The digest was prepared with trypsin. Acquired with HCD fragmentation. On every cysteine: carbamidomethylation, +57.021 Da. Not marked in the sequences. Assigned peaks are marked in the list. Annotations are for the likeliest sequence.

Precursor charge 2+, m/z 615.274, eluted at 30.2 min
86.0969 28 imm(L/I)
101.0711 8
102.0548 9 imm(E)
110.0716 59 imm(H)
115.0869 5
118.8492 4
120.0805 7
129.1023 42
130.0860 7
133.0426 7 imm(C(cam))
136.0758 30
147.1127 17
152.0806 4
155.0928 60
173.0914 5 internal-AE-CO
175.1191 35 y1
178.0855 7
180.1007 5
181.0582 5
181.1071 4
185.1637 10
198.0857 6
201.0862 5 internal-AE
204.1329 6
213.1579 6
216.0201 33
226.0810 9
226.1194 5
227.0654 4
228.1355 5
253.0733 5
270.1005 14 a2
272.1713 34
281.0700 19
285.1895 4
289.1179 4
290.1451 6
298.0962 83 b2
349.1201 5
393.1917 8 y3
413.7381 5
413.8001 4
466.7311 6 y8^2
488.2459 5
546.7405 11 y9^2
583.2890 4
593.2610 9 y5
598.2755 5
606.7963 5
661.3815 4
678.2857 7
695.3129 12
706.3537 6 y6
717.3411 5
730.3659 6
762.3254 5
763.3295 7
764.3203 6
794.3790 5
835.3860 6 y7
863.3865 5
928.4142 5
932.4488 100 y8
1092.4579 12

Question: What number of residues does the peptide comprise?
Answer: Residues: 10.

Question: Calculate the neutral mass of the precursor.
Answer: Neutral mass: 1228.533 Da; formula: (m/z − 1.00728) × 2.

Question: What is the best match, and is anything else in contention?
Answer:
1. HCPELAEMSR (confidence 99%)

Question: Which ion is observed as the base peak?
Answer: Peak m/z 932.4488 -> y8: the last 8 residues (PELAEMSR), charge 1+.